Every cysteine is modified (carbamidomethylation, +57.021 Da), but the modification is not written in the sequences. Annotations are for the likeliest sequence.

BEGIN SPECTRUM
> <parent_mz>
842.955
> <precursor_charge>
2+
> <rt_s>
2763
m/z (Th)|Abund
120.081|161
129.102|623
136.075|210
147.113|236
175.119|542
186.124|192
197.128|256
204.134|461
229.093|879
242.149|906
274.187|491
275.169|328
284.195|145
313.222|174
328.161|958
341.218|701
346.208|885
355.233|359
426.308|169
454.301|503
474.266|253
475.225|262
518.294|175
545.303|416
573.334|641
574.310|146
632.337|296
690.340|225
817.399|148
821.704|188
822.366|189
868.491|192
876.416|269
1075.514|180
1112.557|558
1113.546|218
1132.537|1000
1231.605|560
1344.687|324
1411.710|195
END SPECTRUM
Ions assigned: y1 +K at 147.113 | y2 +G at 204.134 | y5 +EGK at 518.294 | y7 +GD at 690.340 | y8 +W at 876.416 | y10 +AQ at 1075.514 | y11 +G at 1132.537 | y12 +V at 1231.605 | y13 +L at 1344.687 | b3 +AAV at 242.149 | b4 +V at 341.218 | b5 +L at 454.301 | y1-18 at 129.102 | y2-18 at 186.124 | a4 at 313.222 | a5 at 426.308
Rank 1: AAVVLVGAQWGDEGKGK - secure, 99%
Chemical formula: C75H121N21O23 | Calculated monoisotopic mass: 1683.8944 Da | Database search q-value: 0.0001

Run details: The specimen is from Moorella thermoacetica ATCC 39073. Sample conditions: strain: ATCC 39073; material: spores; treatment: sporulation at 55 °C; medium: meat liver agar; extract: total spore protein extract. Proteolysis: trypsin. Spectra were acquired by HCD fragmentation; the instrument was Exactive Plus.